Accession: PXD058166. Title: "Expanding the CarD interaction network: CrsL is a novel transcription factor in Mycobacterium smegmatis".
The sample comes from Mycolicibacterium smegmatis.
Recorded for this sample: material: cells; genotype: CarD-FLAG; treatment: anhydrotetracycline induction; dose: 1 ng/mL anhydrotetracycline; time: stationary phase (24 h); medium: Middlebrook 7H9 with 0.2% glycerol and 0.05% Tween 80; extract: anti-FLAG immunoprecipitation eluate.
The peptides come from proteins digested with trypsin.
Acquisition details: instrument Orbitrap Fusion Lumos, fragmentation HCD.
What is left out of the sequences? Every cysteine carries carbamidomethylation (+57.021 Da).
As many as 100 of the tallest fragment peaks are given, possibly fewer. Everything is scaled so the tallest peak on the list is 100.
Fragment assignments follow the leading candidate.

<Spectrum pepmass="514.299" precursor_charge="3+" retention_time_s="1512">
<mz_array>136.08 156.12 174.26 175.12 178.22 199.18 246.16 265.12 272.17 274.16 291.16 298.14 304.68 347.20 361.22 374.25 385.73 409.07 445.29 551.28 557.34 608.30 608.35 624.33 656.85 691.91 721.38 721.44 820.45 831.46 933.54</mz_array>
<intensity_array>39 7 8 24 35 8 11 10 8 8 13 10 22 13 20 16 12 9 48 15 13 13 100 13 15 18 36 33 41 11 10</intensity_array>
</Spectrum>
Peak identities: 175.12 y1 +R, 374.25 y3 +AK, 445.29 y4 +A, 608.35 y5 +Y, 304.68 y5++, 721.44 y6 +I, 361.22 y6++, 691.91 y12++, 608.30 b6, 721.38 b7 +L, 820.45 b8 +V, 933.54 b9 +I, 136.08 imm. Y
Peptide: ASSKYALVIYAAKR [near certain, 99%]
PTMs: none | Formula: C71H117N19O19 | Intensity explained: 66% | Cleavages seen: 8 of 13 | Protein: DNA-directed RNA polymerase subunit omega (rpoZ, A0QWT1) | Protein positions: 44-57 | Observed mass: 1539.875 Da | Residues the ladder does not order: A1-S2, S3-A6, A12-K13